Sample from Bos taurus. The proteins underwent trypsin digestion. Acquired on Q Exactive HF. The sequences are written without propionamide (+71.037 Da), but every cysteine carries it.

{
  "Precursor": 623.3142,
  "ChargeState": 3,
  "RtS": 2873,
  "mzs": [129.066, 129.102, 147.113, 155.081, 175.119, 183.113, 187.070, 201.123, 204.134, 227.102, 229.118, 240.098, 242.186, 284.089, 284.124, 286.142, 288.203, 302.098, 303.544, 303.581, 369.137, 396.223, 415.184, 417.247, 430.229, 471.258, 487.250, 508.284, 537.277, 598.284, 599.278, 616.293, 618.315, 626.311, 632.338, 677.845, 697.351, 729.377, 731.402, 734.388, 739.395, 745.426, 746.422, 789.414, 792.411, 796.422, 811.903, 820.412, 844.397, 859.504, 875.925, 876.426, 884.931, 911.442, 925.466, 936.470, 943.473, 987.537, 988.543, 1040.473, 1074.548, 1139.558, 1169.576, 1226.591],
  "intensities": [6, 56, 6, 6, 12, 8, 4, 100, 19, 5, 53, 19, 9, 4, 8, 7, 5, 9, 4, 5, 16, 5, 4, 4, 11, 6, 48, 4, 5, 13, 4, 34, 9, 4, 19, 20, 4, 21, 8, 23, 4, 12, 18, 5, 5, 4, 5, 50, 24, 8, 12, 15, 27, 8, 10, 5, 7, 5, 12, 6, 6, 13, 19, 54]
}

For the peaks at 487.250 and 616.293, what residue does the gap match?
Gap of 129.043 observed, consistent with residue mass 129.043 for glutamate (E).

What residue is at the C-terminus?
Lysine [K].

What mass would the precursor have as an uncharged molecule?
The calculation (m/z − 1.00728) × 3 returns 1866.921 Da.

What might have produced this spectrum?
VEGDLKGPEVDIEGPEGK [confident]

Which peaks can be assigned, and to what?
129.102  y1-18
147.113  y1
155.081  internal GP
187.070  internal EG
201.123  a2
204.134  y2
227.102  internal PE
229.118  b2
242.186  internal LK
284.089  internal EGD-18
284.124  internal GPE
286.142  b3
302.098  internal EGD
415.184  internal EGDL
430.229  y4
487.250  y5
598.284  y6-18
616.293  y6
618.315  b12-17(2+)
677.845  y13(2+)
729.377  y7
734.388  y14(2+)
796.422  b8
811.903  y16-17(2+)
820.412  y16(2+)
844.397  y8
875.925  y17-18(2+)
876.426  y17-17(2+)
884.931  y17(2+)
925.466  b9
943.473  y9
1139.558  b11
1169.576  y11
1226.591  y12

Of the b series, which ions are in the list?
b2, b3, b8, b9 and b11.

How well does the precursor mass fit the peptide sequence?
The theoretical value, m/z 623.3143, yields a relative error of -0.2 ppm.